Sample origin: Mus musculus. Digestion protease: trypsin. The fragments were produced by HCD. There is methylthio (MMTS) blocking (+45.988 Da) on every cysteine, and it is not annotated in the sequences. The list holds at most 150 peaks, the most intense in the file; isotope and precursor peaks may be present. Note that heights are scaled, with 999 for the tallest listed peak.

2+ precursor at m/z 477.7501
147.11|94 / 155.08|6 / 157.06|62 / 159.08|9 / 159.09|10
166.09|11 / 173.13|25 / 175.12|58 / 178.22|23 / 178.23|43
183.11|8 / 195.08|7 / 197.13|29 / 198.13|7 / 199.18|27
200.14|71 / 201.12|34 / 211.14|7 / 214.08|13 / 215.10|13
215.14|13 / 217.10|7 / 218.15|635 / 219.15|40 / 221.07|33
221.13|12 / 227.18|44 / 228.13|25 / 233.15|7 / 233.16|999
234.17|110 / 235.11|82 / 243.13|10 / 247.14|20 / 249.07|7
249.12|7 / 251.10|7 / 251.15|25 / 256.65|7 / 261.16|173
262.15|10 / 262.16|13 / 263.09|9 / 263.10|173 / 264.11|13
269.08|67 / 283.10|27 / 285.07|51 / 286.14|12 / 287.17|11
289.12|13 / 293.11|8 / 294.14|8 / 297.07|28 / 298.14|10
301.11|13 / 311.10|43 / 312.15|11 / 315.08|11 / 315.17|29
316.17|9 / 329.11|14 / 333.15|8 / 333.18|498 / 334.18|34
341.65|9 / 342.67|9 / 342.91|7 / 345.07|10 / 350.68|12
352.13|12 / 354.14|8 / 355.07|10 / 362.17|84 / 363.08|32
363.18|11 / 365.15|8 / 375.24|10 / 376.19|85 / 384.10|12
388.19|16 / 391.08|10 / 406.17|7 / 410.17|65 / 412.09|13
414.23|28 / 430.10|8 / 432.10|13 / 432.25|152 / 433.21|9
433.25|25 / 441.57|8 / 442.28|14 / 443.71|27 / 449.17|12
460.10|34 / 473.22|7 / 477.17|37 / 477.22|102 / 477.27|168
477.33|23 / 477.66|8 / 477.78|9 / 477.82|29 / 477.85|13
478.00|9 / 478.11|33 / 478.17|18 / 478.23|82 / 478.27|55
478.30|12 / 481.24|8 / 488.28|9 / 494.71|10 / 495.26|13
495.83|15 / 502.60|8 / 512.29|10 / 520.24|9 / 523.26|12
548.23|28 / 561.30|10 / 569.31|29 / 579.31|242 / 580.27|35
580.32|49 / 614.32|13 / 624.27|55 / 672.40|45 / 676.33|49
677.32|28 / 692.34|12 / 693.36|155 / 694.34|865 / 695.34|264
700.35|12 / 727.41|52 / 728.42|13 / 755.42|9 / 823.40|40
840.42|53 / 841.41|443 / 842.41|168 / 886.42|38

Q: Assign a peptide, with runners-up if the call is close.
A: LFDFVN[Deamidated]AK [very strong, 99%]

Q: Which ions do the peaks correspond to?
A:
mz,ion
147.11,y1
200.14,y2-H2O
201.12,y2-NH3
215.10,int(VN[Deamidated])
218.15,y2
219.15,int(FV-CO)
233.16,a2
234.17,a2 13C
235.11,int(FD-CO)
247.14,int(FV)
261.16,b2
262.16,b2 13C
263.10,int(FD)
264.11,int(FD) 13C
286.14,int(VN[Deamidated]A)
315.17,y3-H2O
316.17,y3-H2O 13C
333.18,y3
334.18,y3 13C
362.17,int(DFV)
363.18,int(DFV) 13C
376.19,b3
410.17,int(FDF)
414.23,y4-H2O
432.25,y4
433.25,y4 13C
495.26,a4
523.26,b4
579.31,y5
580.32,y5 13C
676.33,y6-H2O
694.34,y6
695.34,y6 13C
823.40,y7-H2O
841.41,y7
842.41,y7 13C

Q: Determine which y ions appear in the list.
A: y1, y2, y3, y4, y5, y6 and y7.

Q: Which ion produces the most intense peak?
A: m/z 233.16 represents a2, namely the first 2 residues (LF), charge 1+, minus CO.

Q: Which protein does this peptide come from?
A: FACT complex subunit SSRP1 (Ssrp1, Q08943), residues 414 to 421.

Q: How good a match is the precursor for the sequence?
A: We calculate m/z 477.7502, so the error is -0.2 ppm.